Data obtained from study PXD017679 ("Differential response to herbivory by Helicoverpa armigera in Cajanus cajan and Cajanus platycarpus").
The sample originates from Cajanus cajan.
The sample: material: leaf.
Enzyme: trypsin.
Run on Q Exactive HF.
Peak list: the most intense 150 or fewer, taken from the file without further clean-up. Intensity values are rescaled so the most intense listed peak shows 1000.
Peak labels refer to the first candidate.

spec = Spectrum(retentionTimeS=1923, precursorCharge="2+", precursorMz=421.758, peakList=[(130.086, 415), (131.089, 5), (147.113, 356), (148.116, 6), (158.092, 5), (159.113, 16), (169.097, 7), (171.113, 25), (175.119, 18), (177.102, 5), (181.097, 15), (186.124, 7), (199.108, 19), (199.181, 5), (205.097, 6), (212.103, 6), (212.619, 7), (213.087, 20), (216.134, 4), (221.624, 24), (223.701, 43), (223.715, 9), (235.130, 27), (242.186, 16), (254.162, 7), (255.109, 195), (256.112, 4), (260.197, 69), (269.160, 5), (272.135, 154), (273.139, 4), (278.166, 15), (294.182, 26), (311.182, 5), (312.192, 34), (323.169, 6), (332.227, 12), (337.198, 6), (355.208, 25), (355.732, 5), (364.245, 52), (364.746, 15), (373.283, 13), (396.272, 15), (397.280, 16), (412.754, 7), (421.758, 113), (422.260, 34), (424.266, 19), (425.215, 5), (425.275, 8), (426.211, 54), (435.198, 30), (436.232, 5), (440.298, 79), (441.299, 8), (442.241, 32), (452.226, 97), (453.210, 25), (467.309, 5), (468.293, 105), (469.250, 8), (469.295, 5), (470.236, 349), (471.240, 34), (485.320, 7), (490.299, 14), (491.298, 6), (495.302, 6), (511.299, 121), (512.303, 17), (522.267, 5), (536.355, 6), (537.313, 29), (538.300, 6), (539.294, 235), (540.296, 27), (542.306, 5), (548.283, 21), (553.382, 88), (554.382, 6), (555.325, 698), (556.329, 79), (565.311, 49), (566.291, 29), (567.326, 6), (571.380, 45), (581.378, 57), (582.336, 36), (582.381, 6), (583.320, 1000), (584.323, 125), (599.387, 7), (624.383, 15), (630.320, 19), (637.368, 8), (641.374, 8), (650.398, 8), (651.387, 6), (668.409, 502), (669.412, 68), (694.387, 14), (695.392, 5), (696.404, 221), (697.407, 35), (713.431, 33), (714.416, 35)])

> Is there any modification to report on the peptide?
No, there is none to report.

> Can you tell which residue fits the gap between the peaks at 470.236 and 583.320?
The spacing comes out at 113.084. That corresponds to leucine or isoleucine (L/I), residue mass 113.084.

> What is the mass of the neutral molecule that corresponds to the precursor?
It is 841.501 Da, since (m/z − 1.00728) × 2 gives that value.

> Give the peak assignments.
147.113: y1 +K
260.197: y2 +I
373.283: y3 +L
571.380: y5 +PT
364.245: y6 2+ +R
272.135: b2 +DR
470.236: b4 +PT
583.320: b5 +L
696.404: b6 +I
130.086: y1-NH3
242.186: y2-H2O
355.732: y6-NH3 2+
255.109: b2-NH3
452.226: b4-H2O
453.210: b4-NH3
565.311: b5-H2O
566.291: b5-NH3
442.241: a4
555.325: a5
668.409: a6
412.754: precursor-H2O 2+
421.758: precursor 2+
171.113: int. PT-CO
181.097: int. PT-H2O
199.108: int. PT
254.162: int. RP
294.182: int. PTL-H2O
312.192: int. PTL
337.198: int. RPT-H2O
355.208: int. RPT
425.275: int. PTLI
468.293: int. RPTL
131.089: y1-NH3 iso1
148.116: y1 iso1
256.112: b2-NH3 iso1
273.139: b2 iso1
364.746: y6 2+ iso1
422.260: precursor 2+ iso1
469.295: int. RPTL iso1
471.240: b4 iso1
556.329: a5 iso1
584.323: b5 iso1
669.412: a6 iso1
697.407: b6 iso1

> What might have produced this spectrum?
1) DRPTLIK | confident, 99%

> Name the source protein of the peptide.
transketolase (KK1_021159, A0A151UC86), residues 208 to 214.

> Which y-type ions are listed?
y1, y2, y3, y5 and y6.